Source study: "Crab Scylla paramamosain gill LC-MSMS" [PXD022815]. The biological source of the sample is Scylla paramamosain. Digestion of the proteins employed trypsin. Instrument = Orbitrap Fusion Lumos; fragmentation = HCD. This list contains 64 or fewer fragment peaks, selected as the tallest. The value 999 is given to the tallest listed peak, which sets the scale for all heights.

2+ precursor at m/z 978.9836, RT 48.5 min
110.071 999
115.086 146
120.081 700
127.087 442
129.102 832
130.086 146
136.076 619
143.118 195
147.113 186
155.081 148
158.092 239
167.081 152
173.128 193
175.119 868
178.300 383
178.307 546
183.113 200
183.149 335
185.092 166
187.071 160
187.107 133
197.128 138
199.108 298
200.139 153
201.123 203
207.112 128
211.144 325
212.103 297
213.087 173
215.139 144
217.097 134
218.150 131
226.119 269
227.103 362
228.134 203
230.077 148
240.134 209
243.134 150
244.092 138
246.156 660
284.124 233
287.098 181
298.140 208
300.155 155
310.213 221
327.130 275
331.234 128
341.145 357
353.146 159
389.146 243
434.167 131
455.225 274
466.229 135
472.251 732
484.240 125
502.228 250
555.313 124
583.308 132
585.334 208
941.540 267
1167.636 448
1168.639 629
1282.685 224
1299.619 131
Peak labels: 120.08 (imm. F), 158.09 (y1-17), 175.12 (y1), 246.16 (y2), 284.12 (PEG internal), 287.10 (GDN internal), 298.14 (PEA internal), 310.21 (VIP internal), 341.15 (ENP internal), 434.17 (b4), 455.23 (y4-17), 472.25 (y4), 484.24 (PEGSL internal), 583.31 (PEGSLV internal), 585.33 (y5), 941.54 (y9), 1167.64 (y11), 1168.64 (y11 iso1)
Candidates, best first: {"FGDNLENPEGSLVIPEAR": "probable"}
Calculated monoisotopic mass: 1955.9589 Da | Precursor error: -3.2 ppm | Cleavages seen: 7 of 17 | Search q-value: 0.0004